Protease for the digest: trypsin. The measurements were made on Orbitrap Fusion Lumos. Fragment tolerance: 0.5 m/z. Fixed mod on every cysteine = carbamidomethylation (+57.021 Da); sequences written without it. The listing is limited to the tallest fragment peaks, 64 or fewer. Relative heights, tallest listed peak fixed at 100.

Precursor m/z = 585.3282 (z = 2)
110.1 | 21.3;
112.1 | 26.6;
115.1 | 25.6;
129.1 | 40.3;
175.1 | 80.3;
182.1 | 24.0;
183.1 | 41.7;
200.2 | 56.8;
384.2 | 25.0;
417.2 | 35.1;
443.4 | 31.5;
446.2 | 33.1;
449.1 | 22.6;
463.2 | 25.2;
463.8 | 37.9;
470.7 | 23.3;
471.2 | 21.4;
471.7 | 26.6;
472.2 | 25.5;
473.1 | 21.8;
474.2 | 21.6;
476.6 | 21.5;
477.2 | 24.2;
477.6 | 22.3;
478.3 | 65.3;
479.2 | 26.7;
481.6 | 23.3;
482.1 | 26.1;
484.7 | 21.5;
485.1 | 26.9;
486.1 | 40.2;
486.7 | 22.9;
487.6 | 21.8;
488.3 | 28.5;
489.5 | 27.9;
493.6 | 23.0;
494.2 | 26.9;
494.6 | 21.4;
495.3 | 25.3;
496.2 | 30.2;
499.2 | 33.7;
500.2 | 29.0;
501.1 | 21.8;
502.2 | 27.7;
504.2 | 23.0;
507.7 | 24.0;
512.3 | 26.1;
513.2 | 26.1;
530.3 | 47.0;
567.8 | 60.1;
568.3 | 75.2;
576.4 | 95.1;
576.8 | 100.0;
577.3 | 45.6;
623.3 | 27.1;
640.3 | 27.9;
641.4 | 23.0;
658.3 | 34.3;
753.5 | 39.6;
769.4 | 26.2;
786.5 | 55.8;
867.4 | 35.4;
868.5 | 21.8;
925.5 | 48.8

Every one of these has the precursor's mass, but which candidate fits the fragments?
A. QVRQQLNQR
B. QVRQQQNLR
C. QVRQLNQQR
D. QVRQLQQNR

(A)
Tally of matched b and y ions: 11 for A, 8 for B, 7 for C and 8 for D.

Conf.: 99%
Fragment ions: 576.4 is precursor-H2O++, 175.1 is y1, 200.2 is a2, 786.5 is y6, 530.3 is y4, 753.5 is b6, 867.4 is b7, 417.2 is y3, 658.3 is y5, 640.3 is b5, 623.3 is b5-NH3, 471.7 is y7++, 513.2 is y4-NH3, 512.3 is b4, 384.2 is b3, 868.5 is b7 M+1